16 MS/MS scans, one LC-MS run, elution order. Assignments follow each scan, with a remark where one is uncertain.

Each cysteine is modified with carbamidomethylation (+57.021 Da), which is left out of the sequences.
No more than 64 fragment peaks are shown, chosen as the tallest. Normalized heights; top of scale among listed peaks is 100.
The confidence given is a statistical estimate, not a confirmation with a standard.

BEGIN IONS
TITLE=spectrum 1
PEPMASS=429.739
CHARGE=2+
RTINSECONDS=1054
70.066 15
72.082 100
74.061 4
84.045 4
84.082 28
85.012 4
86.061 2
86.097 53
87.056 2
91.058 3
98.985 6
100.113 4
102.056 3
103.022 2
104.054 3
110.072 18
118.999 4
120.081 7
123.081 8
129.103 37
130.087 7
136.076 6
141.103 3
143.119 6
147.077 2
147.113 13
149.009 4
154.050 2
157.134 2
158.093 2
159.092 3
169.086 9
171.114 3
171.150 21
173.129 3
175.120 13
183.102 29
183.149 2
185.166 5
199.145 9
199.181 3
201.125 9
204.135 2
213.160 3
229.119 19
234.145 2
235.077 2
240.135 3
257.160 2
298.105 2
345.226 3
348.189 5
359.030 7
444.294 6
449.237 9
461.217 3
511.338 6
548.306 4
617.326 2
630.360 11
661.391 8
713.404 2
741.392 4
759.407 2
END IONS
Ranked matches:
1. VT(+27.99)GEVAVR, 0.45
2. (+27.99)-VTGEVAVR, 0.25
Positional isomers that this scan does not fully resolve.
Precursor neutral mass: 857.463 Da
Annotation for the first candidate: 175.120 (y1), 345.226 (y3), 444.294 (y4), 630.360 (y6), 759.407 (y7), 229.119 (b2), 158.093 (y1-17), 257.160 (y2-17), 741.392 (y7-18), 201.125 (a2), 72.082 (imm(V)), 84.045 (imm(E-18)), 102.056 (imm(E))

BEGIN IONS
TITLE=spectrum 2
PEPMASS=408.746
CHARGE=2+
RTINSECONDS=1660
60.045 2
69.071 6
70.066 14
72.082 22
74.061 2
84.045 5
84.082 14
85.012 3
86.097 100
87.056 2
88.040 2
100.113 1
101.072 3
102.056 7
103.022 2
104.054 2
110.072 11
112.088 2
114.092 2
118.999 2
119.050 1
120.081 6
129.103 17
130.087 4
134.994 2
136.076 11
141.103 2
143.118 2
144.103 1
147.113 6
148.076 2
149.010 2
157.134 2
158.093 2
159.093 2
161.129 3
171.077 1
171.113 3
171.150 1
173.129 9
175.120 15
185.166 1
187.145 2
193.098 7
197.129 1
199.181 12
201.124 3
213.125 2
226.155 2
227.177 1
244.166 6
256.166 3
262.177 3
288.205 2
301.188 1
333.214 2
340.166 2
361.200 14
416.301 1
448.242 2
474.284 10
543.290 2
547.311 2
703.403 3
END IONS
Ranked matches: unidentified
Precursor neutral mass: 815.477 Da

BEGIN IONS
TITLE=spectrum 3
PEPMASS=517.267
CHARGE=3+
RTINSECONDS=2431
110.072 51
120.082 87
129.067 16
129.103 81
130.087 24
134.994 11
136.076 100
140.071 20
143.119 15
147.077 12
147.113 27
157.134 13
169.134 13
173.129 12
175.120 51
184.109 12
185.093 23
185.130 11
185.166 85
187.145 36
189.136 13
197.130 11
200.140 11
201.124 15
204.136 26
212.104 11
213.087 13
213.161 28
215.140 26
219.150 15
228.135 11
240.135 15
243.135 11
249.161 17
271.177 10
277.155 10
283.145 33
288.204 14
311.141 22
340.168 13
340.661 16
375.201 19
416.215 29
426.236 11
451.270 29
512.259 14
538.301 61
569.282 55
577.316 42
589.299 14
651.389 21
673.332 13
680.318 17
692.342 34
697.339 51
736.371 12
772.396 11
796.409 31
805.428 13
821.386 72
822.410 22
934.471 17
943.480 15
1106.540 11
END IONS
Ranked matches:
1. QTTIYFVQGHGE(+14.02)R, 0.80
2. QTTIYFVQGHGER(+14.02), 0.10
Positional isomers that this scan does not fully resolve.
Precursor neutral mass: 1548.779 Da
Annotation for the first candidate: 175.120 (y1), 375.201 (y3), 512.259 (y4), 569.282 (y5), 697.339 (y6), 796.409 (y7), 943.480 (y8), 1106.540 (y9), 680.318 (y6-17), 340.168 (y6-18^2), 340.661 (y6-17^2), 212.104 (b2-18), 213.087 (b2-17), 426.236 (b4-18), 589.299 (b5-18), 736.371 (b6-18), 110.072 (imm(H)), 120.082 (imm(F)), 136.076 (imm(Y))

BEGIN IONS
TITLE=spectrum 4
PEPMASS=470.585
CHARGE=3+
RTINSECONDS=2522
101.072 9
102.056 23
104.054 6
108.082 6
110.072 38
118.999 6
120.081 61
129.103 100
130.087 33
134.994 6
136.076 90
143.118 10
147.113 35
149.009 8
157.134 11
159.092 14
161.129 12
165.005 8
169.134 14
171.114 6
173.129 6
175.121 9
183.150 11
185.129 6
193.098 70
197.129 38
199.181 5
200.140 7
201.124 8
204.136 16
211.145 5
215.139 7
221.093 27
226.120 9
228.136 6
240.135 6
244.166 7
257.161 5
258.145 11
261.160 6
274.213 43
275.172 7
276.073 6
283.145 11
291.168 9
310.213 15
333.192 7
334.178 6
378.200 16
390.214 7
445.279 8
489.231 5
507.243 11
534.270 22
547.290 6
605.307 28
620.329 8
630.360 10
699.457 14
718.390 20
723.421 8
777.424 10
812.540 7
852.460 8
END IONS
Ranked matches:
1. AKFAEIEIESSGK as its M+1 isotope, 0.99
Formula: C62H101N15O22; Calculated mass: 1407.7246 Da; Explained intensity: 34%; Precursor neutral mass: 1408.733 Da (M+1 peak)
Annotation: 147.113 (y1), 204.136 (y2), 291.168 (y3), 378.200 (y4), 507.243 (y5), 620.329 (y6), 605.307 (y11^2), 200.140 (b2), 547.290 (b5), 129.103 (y1-18), 130.087 (y1-17), 489.231 (y5-18), 102.056 (imm(E)), 120.081 (imm(F))

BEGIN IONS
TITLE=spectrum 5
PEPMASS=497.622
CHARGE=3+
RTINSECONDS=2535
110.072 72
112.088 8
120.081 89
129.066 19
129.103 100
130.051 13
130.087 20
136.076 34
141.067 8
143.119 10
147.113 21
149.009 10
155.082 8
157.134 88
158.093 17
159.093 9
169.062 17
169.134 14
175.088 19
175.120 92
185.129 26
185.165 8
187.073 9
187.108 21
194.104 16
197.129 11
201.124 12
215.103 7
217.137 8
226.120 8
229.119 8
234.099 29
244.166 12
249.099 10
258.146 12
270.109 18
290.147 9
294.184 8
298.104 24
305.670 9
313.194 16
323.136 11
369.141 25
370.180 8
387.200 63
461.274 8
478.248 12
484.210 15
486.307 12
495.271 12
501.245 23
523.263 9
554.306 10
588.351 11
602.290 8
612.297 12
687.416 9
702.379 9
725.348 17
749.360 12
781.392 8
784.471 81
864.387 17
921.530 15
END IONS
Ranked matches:
1. ALSGLQHPVATLQR, 0.85
Formula: C65H111N21O19; Calculated mass: 1489.8365 Da; Explained intensity: 33%; Precursor neutral mass: 1489.844 Da
Annotation: 175.120 (y1), 588.351 (y5), 687.416 (y6), 784.471 (y7), 921.530 (y8), 461.274 (y8^2), 185.129 (b2), 158.093 (y1-17), 157.134 (a2), 244.166 (a3), 258.146 (LSG internal), 110.072 (imm(H)), 112.088 (imm(R-17))

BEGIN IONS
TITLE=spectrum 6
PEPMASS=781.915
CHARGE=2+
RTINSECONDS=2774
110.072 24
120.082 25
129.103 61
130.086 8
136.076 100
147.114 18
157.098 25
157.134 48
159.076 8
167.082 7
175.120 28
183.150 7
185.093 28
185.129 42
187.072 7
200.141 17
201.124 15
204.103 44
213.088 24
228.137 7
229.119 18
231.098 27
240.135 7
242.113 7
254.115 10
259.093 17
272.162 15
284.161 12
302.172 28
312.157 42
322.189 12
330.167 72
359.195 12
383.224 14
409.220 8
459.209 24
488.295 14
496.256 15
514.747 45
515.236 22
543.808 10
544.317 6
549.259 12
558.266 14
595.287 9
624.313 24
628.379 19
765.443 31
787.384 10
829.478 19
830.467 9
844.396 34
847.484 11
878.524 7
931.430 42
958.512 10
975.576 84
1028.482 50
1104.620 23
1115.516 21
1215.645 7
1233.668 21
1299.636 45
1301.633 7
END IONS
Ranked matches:
1. (+27.99)-TTVEEPIHIRPDK, 0.85
Formula: C68H111N19O23; Calculated mass: 1561.8100 Da; Explained intensity: 38%; Precursor neutral mass: 1561.815 Da
Annotation: 147.114 (y1), 359.195 (y3), 628.379 (y5), 765.443 (y6), 383.224 (y6^2), 878.524 (y7), 975.576 (y8), 488.295 (y8^2), 1104.620 (y9), 1233.668 (y10), 231.098 (b2), 330.167 (b3), 459.209 (b4), 129.103 (y1-18), 130.086 (y1-17), 543.808 (y9-18^2), 1215.645 (y10-18), 213.088 (b2-18), 312.157 (b3-18), 302.172 (a3), 110.072 (imm(H))

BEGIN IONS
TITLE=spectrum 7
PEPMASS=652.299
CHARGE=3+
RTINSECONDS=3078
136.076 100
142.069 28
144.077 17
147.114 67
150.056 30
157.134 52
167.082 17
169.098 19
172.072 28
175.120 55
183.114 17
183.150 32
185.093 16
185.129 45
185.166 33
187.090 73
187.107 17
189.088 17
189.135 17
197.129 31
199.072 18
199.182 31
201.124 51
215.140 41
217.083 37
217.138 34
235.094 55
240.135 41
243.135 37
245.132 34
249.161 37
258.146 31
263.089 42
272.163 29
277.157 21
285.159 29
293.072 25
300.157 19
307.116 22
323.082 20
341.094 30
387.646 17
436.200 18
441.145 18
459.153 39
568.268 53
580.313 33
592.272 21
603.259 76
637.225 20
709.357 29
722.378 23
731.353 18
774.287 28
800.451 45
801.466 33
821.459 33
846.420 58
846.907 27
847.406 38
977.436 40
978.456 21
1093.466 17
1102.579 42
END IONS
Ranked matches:
1. MMLEESEKMHEVYE(+14.02)R, 0.35
Precursor neutral mass: 1953.875 Da
Annotation: 175.120 (y1), 580.313 (y4), 709.357 (y5), 846.420 (y6), 846.907 (y13^2), 263.089 (b2), 235.094 (a2), 136.076 (imm(Y)), 847.406 (y13^2 iso1)

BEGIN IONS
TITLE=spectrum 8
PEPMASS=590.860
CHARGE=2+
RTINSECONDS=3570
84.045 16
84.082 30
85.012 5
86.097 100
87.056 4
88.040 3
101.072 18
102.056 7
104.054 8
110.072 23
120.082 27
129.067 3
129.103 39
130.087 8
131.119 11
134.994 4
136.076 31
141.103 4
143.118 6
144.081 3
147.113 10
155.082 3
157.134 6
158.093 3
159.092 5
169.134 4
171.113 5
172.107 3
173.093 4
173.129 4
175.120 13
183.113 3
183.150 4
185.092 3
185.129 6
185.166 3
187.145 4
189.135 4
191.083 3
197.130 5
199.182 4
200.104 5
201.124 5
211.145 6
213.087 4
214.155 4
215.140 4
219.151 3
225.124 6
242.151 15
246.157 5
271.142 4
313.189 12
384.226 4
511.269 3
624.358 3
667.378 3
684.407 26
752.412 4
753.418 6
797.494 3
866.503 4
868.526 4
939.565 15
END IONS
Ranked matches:
1. IQAAIPIVGE(+14.02)R, 0.80
Precursor neutral mass: 1179.705 Da
Annotation: 175.120 (y1), 684.407 (y6), 797.494 (y7), 868.526 (y8), 939.565 (y9), 242.151 (b2), 313.189 (b3), 384.226 (b4), 158.093 (y1-17), 667.378 (y6-17), 225.124 (b2-17), 214.155 (a2), 271.142 (QAA internal), 84.045 (imm(Q-17)), 86.097 (imm(L/I)), 101.072 (imm(Q))

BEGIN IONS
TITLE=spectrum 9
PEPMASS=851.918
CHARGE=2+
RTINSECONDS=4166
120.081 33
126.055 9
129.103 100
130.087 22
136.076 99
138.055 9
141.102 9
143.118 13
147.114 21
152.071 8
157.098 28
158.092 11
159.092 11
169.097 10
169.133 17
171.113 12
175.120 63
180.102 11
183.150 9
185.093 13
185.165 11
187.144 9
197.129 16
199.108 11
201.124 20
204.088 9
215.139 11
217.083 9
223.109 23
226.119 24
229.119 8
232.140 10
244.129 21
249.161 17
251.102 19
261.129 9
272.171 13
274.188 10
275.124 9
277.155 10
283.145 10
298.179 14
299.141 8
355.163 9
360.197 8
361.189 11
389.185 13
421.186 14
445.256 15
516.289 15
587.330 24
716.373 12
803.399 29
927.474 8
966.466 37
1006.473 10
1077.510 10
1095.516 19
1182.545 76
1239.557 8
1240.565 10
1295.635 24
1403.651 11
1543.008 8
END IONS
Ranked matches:
1. GVSYLSEYSEAAGNVR as its M+1 isotope, 0.99
Formula: C73H112N20O27; Calculated mass: 1700.8006 Da; Explained intensity: 63%; Precursor neutral mass: 1701.821 Da (M+1 peak)
Annotation: 175.120 (y1), 274.188 (y2), 445.256 (y4), 516.289 (y5), 587.330 (y6), 716.373 (y7), 803.399 (y8), 966.466 (y9), 1095.516 (y10), 1182.545 (y11), 1295.635 (y12), 157.098 (b2), 244.129 (b3), 158.092 (y1-17), 1077.510 (y10-18), 226.119 (b3-18), 389.185 (b4-18), 1239.557 (b12-18), 129.103 (a2), 201.124 (LS internal), 217.083 (SE internal), 223.109 (SY-28 internal), 249.161 (YL-28 internal), 251.102 (SY internal), 277.155 (YL internal), 136.076 (imm(Y)), 1240.565 (b12-18 iso1)

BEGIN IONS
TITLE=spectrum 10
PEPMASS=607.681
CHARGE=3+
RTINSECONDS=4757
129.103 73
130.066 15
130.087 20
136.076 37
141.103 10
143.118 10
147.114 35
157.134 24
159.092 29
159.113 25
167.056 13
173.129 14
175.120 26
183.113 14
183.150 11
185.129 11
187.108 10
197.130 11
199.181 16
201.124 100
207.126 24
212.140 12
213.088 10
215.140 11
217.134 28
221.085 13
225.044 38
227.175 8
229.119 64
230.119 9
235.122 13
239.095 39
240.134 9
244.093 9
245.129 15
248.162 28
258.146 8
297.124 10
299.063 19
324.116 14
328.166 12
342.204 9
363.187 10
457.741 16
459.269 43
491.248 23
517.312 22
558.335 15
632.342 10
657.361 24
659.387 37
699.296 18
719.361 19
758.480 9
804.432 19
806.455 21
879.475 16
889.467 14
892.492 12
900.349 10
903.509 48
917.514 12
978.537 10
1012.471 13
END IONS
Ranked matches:
1. KTAEQVFIPFTVGGGIR as its M+1 isotope, 0.99
Formula: C84H134N22O23; Calculated mass: 1818.9992 Da; Explained intensity: 19%; Precursor neutral mass: 1820.021 Da (M+1 peak)
Annotation: 175.120 (y1), 459.269 (y5), 558.335 (y6), 659.387 (y7), 806.455 (y8), 903.509 (y9), 657.361 (b6), 804.432 (b7), 917.514 (b8), 212.140 (b2-18)

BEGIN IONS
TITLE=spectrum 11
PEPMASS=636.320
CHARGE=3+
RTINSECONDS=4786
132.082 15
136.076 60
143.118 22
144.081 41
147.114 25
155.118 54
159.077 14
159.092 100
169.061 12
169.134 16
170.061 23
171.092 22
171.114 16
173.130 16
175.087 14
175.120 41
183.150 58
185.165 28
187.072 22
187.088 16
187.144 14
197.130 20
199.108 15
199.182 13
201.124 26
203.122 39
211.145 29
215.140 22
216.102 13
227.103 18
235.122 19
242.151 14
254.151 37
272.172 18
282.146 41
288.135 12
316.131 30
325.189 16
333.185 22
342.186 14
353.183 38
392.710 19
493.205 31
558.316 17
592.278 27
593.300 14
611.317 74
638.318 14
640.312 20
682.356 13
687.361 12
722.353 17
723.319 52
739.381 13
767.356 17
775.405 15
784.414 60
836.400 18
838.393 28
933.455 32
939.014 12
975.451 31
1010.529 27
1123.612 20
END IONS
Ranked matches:
1. KYSNFVSFPIMVCGEK as its M+1 isotope, 0.99
Formula: C87H132N20O24S2; Calculated mass: 1904.9165 Da; Explained intensity: 18%; Precursor neutral mass: 1905.938 Da (M+1 peak)
Annotation: 147.114 (y1), 493.205 (y4), 592.278 (y5), 723.319 (y6), 836.400 (y7), 933.455 (y8), 640.312 (b5), 739.381 (b6), 722.353 (b6-17), 136.076 (imm(Y))

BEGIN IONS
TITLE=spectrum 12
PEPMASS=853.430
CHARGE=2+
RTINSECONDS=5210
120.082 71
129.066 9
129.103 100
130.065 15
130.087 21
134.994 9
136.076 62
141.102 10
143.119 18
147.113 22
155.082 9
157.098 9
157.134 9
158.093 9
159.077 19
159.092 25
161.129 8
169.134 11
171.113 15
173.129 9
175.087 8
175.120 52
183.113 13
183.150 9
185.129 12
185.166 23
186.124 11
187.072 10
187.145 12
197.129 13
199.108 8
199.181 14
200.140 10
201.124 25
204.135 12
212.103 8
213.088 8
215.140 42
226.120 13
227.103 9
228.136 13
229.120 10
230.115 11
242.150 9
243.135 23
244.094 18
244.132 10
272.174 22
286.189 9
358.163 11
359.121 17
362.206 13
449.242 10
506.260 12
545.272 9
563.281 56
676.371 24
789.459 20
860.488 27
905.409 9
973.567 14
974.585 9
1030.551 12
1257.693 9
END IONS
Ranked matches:
1. IEDDQMLALIGGSGTGK as its M+1 isotope, 0.95
Formula: C71H121N19O27S; Calculated mass: 1703.8400 Da; Explained intensity: 40%; Precursor neutral mass: 1704.845 Da (M+1 peak)
Annotation: 147.113 (y1), 204.135 (y2), 362.206 (y4), 449.242 (y5), 506.260 (y6), 563.281 (y7), 676.371 (y8), 789.459 (y9), 860.488 (y10), 973.567 (y11), 243.135 (b2), 358.163 (b3), 129.103 (y1-18), 130.087 (y1-17), 186.124 (y2-18), 545.272 (y7-18), 215.140 (a2), 228.136 (IGG internal), 359.121 (DDQ internal)

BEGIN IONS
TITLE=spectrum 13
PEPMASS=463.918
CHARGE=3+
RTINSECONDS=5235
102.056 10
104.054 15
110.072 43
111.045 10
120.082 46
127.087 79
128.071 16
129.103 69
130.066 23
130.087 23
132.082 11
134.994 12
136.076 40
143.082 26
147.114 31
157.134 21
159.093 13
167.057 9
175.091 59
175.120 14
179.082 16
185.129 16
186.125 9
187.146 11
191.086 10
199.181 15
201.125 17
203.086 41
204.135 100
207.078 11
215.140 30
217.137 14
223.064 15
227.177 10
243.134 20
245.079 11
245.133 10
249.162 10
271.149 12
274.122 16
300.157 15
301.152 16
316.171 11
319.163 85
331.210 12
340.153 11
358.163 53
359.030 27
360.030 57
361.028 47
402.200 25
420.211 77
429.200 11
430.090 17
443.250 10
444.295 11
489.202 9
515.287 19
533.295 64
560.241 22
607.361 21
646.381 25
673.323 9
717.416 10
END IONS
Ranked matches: no confident match
Precursor neutral mass: 1388.732 Da

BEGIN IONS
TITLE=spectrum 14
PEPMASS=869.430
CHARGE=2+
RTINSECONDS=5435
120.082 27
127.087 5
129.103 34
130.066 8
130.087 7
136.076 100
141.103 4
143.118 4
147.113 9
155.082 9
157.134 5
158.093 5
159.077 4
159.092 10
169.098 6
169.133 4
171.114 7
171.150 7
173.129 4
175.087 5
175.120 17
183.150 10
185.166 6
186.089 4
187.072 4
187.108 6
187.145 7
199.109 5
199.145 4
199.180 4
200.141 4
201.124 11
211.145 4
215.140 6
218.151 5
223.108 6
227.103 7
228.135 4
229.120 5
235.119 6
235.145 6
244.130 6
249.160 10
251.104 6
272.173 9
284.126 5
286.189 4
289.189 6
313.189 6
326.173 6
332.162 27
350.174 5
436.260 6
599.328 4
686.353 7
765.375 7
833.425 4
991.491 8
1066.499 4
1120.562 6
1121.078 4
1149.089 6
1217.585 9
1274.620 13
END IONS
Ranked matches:
1. VSYLGPEGTFSYFAAK as its M+1 isotope, 0.99
Formula: C83H117N17O24; Calculated mass: 1735.8457 Da; Explained intensity: 64%; Precursor neutral mass: 1736.845 Da (M+1 peak)
Annotation: 147.113 (y1), 218.151 (y2), 289.189 (y3), 436.260 (y4), 599.328 (y5), 686.353 (y6), 833.425 (y7), 991.491 (y9), 1217.585 (y11), 1274.620 (y12), 187.108 (b2), 350.174 (b3), 129.103 (y1-18), 130.087 (y1-17), 200.141 (y2-18), 201.124 (y2-17), 169.098 (b2-18), 332.162 (b3-18), 127.087 (GP-28 internal), 143.118 (LG-28 internal), 155.082 (GP internal), 159.077 (GT internal), 171.114 (LG internal), 187.072 (EG internal), 199.109 (PE-28 internal), 223.108 (SY-28 internal), 227.103 (PE internal), 251.104 (SY internal), 284.126 (GPE internal), 120.082 (imm(F)), 136.076 (imm(Y))

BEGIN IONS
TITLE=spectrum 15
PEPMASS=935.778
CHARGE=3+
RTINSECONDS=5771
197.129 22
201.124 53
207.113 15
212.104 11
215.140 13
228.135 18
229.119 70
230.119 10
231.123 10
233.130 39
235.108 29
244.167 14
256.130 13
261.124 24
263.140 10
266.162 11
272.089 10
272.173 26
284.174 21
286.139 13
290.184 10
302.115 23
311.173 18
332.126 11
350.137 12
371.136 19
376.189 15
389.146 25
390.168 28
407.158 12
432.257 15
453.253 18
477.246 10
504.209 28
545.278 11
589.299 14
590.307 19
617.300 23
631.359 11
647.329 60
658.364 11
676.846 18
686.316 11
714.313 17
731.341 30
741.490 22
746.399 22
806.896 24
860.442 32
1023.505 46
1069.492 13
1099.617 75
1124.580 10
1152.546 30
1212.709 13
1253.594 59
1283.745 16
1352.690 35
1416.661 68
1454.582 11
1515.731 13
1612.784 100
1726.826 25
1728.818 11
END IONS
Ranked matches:
1. IDFSPYENLNPVYTEYNVGHYTR(+14.02), 0.90
Formula: C129H181N31O40; Calculated mass: 2804.3082 Da; Explained intensity: 68%; Precursor neutral mass: 2804.312 Da
Annotation: 290.184 (y2), 453.253 (y3), 590.307 (y4), 647.329 (y5), 746.399 (y6), 860.442 (y7), 1023.505 (y8), 1152.546 (y9), 1253.594 (y10), 1416.661 (y11), 1515.731 (y12), 1612.784 (y13), 806.896 (y13^2), 1726.826 (y14), 229.119 (b2), 376.189 (b3), 272.173 (y2-18), 201.124 (a2), 197.129 (PV internal), 207.113 (FS-28 internal), 212.104 (NP internal), 228.135 (NL internal), 233.130 (PY-28 internal), 235.108 (FS internal), 261.124 (PY internal), 263.140 (VY internal), 311.173 (NPV internal), 332.126 (DFS-18 internal), 350.137 (DFS internal), 389.146 (YEN-18 internal), 390.168 (PYE internal), 407.158 (YEN internal), 504.209 (PYEN internal), 617.300 (PYENL internal), 731.341 (PYENLN internal)

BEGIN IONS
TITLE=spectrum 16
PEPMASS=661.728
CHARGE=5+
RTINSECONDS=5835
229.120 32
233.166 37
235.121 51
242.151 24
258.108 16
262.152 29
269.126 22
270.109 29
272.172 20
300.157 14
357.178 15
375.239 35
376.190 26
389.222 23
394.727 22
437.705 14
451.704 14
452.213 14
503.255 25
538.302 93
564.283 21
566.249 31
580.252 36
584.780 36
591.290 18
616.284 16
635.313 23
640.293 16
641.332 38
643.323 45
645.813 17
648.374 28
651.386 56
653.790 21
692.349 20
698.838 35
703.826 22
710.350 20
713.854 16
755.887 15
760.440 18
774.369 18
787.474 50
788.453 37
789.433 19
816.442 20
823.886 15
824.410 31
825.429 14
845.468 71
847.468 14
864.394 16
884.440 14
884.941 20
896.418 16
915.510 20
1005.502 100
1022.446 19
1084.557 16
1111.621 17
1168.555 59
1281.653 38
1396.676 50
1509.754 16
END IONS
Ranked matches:
1. VGEAPHVMENGHFIQFIDLYCGHIYLSR as its M+2 isotope, 0.90
2. VGEAPHVMEN(+0.98)GHFIQFIDLYCGHIYLSR as its M+1 isotope, 0.10
Either deamidation, or the instrument picked a heavier isotope.
Formula: C150H220N40O41S2; Calculated mass: 3301.5801 Da; Explained intensity: 55%; Precursor neutral mass: 3303.604 Da (M+2 peak)
Annotation for the first candidate: 262.152 (y2), 375.239 (y3), 538.302 (y4), 651.386 (y5), 788.453 (y6), 394.727 (y6^2), 845.468 (y7), 1005.502 (y8), 503.255 (y8^2), 1168.555 (y9), 584.780 (y9^2), 1281.653 (y10), 641.332 (y10^2), 1396.676 (y11), 698.838 (y11^2), 1509.754 (y12), 357.178 (b4), 591.290 (b6), 823.886 (b15^2), 884.440 (y14-17^2), 229.120 (ID internal), 235.121 (PH internal), 242.151 (IQ internal), 258.108 (GEA internal), 376.190 (FID internal), 389.222 (FIQ internal), 884.941 (y14-17^2 iso1)

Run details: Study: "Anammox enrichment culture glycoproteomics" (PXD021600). The study covers Candidatus Kuenenia stuttgartensis and Candidatus Brocadia sapporoensis. Sample details: material: enrichment culture biomass. enzyme=trypsin. Instrument: Q Exactive (fragmentation by HCD).